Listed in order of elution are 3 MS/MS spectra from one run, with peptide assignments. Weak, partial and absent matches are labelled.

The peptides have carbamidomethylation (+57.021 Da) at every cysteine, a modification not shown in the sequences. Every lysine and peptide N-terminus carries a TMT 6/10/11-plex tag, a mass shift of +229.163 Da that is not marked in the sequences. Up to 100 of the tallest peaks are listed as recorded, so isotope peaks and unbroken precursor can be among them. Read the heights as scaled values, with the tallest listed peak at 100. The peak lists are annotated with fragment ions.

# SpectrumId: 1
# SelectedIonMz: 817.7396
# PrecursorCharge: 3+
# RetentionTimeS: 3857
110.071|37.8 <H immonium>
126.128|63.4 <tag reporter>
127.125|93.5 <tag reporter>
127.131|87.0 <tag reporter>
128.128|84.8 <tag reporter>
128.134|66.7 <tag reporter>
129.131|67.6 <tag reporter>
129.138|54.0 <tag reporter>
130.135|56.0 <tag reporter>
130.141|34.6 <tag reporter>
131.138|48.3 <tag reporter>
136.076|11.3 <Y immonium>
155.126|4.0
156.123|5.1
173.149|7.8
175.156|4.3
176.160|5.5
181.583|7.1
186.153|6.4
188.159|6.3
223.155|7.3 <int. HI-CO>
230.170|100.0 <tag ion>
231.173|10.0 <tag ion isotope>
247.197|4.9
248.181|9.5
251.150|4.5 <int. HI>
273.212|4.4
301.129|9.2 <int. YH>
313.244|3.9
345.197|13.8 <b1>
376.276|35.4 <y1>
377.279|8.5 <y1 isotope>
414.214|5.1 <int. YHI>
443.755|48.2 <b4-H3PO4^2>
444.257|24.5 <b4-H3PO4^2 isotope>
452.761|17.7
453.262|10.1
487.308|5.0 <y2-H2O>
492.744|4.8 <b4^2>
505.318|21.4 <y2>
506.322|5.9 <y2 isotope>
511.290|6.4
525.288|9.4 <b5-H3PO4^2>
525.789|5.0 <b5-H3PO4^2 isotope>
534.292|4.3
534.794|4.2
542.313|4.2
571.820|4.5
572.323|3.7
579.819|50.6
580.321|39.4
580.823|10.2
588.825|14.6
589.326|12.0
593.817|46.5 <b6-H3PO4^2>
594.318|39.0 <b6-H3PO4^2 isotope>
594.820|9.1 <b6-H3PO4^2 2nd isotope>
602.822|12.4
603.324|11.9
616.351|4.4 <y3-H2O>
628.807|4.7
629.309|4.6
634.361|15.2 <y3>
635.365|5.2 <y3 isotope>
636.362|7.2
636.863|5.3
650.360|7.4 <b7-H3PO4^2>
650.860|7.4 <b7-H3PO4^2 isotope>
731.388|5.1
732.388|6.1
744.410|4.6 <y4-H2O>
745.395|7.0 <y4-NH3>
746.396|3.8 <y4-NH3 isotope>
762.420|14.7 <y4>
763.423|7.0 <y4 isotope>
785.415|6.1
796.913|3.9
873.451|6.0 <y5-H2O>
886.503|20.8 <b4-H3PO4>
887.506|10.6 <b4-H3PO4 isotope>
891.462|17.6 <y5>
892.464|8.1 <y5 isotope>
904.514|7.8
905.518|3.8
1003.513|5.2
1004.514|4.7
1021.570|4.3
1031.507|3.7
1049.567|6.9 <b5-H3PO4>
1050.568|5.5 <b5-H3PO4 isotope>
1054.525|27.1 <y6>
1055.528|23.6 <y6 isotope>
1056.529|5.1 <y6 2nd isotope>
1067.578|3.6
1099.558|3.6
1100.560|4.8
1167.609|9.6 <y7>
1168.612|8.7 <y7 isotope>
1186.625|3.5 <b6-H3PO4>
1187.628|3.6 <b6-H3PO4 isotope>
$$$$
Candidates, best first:
1) DKS(ph)DYHIYEQEEK 99%
Calculated mass: 2450.1975 Da | Intensity explained: 79% | Cleavages seen: 9 of 12 | Protein match: Uncharacterized protein (PF3D7_1435600, Q8ILA8) | Order not fixed by the main ion series: K2-D4, Y5-H6

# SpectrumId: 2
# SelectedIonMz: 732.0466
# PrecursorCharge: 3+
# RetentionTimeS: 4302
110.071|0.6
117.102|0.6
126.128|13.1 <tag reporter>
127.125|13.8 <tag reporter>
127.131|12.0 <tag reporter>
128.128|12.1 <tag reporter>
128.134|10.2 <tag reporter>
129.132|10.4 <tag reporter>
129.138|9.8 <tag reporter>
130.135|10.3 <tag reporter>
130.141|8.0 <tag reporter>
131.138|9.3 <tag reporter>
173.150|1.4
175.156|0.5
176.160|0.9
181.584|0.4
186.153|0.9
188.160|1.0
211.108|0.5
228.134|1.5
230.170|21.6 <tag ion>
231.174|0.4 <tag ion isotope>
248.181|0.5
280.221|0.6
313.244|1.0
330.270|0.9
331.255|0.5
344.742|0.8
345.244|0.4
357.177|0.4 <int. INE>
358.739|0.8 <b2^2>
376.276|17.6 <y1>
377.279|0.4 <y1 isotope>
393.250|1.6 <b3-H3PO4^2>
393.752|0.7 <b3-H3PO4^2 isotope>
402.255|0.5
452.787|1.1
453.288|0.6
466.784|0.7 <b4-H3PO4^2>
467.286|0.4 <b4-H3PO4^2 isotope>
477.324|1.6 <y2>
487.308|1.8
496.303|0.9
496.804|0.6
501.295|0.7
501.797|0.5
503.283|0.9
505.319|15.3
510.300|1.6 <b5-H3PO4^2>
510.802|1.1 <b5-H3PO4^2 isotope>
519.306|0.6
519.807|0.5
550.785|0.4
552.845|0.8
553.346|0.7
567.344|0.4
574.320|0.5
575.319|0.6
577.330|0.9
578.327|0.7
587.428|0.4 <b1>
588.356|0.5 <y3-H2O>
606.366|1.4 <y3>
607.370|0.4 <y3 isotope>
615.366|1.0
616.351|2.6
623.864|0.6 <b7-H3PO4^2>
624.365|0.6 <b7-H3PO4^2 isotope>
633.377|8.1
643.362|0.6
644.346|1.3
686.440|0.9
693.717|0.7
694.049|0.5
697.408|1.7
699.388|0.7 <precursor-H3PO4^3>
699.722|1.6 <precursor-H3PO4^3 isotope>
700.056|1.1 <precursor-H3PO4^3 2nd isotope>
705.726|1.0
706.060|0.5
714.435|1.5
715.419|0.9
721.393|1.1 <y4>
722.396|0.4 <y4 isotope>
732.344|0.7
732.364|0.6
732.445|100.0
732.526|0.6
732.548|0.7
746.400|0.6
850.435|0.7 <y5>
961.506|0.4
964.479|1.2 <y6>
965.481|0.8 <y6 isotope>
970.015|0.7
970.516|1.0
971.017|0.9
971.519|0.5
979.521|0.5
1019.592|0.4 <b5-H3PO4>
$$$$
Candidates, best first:
1) KES(ph)FSINEDETK 75%
2) KESFS(ph)INEDETK 25%
Same sequence; the site is what is uncertain.
Protein match: Rhomboid-like protease (PF3D7_0506900, Q8I433)

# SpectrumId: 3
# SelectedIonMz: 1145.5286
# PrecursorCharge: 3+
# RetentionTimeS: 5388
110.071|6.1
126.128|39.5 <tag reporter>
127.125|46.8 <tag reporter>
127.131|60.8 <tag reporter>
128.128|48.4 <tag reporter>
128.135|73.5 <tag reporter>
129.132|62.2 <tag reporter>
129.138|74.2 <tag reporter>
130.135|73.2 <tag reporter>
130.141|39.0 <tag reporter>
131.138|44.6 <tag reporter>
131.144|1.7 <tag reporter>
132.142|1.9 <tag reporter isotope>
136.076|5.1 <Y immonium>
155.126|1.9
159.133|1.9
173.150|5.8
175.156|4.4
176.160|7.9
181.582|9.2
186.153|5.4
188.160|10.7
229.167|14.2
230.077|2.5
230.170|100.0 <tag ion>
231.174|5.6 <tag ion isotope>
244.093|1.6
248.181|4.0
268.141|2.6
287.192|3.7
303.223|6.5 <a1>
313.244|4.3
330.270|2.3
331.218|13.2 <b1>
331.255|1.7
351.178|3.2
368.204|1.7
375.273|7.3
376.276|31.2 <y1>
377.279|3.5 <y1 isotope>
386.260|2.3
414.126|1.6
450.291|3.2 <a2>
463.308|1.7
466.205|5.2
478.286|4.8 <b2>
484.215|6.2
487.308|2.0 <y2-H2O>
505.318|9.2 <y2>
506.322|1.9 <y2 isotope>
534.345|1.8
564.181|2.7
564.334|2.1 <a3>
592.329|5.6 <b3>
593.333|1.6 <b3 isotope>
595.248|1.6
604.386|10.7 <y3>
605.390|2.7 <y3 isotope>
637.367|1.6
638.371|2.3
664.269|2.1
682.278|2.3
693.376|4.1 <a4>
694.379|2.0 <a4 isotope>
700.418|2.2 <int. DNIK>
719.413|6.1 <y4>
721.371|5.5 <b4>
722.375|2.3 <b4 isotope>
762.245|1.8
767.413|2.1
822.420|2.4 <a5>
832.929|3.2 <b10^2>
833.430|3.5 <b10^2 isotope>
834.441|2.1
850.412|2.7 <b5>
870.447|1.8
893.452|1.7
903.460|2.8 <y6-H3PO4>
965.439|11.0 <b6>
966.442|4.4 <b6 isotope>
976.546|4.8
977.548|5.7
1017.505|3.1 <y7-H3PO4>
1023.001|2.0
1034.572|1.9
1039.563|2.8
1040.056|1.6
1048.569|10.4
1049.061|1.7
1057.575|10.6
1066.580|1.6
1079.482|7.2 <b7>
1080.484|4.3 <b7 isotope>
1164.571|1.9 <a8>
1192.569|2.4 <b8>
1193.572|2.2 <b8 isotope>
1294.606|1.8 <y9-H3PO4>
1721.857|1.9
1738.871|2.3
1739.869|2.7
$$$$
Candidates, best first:
1) TFNEEDNIKDTYNNYNS(ph)DDVEK 95%
Calculated mass: 3433.5807 Da | Intensity explained: 81% | Cleavages seen: 13 of 21 | Protein match: Bromodomain protein, putative (PF3D7_1234100, Q8I581) | Order not fixed by the main ion series: K9-D10, T11-D18

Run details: The sample was obtained from Plasmodium falciparum 3D7. Sample conditions: strain: 3D7 DiCre PP7-HA:loxP; material: schizonts (saponin-lysed parasite pellet); medium: RPMI 1640 with Albumax II in human erythrocytes; extract: SMOAC phosphopeptide enrichment, basic reversed-phase fractionation; tmt channels: vehicle (DMSO) vs rapamycin-induced PP7 disruption, 5 each; fraction: fraction 4. The sample was digested using trypsin. Data were collected with HCD fragmentation on Orbitrap Eclipse.